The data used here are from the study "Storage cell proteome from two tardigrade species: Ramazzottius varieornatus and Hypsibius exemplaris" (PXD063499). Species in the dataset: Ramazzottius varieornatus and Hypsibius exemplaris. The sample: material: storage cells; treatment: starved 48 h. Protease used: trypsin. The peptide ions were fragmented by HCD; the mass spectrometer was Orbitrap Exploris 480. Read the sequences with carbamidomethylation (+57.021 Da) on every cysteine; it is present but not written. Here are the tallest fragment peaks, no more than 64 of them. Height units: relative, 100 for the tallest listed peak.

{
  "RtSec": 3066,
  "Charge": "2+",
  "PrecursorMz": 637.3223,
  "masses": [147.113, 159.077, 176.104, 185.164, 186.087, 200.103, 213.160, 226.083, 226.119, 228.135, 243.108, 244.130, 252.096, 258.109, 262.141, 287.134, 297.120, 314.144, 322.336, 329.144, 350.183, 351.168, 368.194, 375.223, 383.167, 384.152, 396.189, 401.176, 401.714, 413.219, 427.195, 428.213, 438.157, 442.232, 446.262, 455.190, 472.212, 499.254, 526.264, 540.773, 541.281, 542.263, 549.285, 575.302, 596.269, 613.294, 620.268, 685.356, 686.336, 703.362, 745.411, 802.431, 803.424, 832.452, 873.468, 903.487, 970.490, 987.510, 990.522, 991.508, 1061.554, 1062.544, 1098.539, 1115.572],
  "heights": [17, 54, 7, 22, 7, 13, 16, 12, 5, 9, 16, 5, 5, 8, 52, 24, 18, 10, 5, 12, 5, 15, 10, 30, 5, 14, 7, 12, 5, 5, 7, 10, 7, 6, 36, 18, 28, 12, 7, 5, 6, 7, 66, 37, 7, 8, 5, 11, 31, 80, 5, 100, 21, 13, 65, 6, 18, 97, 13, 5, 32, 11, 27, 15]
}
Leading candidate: SAQNAVQEAIDK
Probability correct: 99%
Alternative assignments: -
Monoisotopic mass: 1272.6310 Da | Mass error: -0.7 ppm | Explained intensity: 75% | Bond coverage: 10 of 11 | From protein: UDP-N-acetylglucosamine diphosphorylase (RvY_00782-1, A0A1D1UDZ5) | Protein positions: 58-69 | Measured neutral mass: 1272.630 Da
Peak identities: y1 = 147.113, y2 = 262.141, y3 = 375.223, y4 = 446.262, y5 = 575.302, y6 = 703.362, y7 = 802.431, y7++ = 401.714, y8 = 873.468, y9 = 987.510, y10 = 1115.572, b2 = 159.077, b3 = 287.134, b4 = 401.176, b5 = 472.212, y2-H2O = 244.130, y6-H2O = 685.356, y6-NH3 = 686.336, y9-NH3 = 970.490, y10-NH3 = 1098.539, y10-H2O++ = 549.285, b4-H2O = 383.167, b4-NH3 = 384.152, b5-NH3 = 455.190, internal NA = 186.087, internal AQ = 200.103, internal VQ = 228.135, internal QN = 243.108, internal QE = 258.109, internal AQN = 314.144, internal QEA = 329.144, internal AVQE = 428.213, internal QEAI = 442.232